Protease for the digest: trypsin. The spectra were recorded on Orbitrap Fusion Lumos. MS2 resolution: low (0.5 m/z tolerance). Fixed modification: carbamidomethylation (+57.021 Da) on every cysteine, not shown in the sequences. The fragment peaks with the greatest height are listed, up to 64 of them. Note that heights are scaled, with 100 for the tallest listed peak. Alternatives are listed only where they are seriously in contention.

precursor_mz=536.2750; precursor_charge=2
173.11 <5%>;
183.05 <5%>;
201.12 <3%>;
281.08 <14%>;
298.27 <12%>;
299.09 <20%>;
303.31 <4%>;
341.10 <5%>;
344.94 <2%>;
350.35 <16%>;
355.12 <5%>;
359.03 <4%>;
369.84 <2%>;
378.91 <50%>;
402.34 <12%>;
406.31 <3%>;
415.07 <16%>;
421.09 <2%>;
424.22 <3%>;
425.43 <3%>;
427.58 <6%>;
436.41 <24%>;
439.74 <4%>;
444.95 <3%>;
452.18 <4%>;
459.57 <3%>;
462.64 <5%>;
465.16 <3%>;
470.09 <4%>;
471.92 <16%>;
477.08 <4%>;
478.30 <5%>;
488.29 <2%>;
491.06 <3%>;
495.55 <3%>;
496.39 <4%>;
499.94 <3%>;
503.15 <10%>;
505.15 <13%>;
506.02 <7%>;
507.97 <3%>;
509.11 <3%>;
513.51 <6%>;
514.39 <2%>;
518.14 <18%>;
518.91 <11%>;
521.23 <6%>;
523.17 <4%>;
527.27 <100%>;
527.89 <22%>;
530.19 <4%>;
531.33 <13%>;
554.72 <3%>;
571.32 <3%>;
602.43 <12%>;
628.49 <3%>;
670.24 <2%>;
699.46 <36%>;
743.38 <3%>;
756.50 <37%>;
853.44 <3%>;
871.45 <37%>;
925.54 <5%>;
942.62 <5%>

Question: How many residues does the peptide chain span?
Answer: Residues: 10.

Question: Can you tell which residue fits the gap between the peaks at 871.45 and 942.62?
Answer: Spacing 71.17 -> alanine (A), residue mass 71.04.

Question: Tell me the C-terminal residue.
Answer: Lysine (K)

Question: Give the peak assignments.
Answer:
mz,ion
303.31,y2 +RK
402.34,y3 +V
531.33,y4 +E
602.43,y5 +A
699.46,y6 +P
350.35,y6(2+)
756.50,y7 +G
378.91,y7(2+)
871.45,y8 +D
436.41,y8(2+)
942.62,y9 +A
471.92,y9(2+)
201.12,b2 +EA
670.24,b7
853.44,y8-H2O
183.05,b2-H2O
298.27,b3-H2O
299.09,b3-NH3
355.12,b4-H2O
452.18,b5-H2O
523.17,b6-H2O
173.11,a2
527.27,p-H2O(2+)

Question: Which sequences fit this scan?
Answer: EADGPAEVRK
Confidence in the match: confident

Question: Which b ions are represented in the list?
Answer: b2 and b7.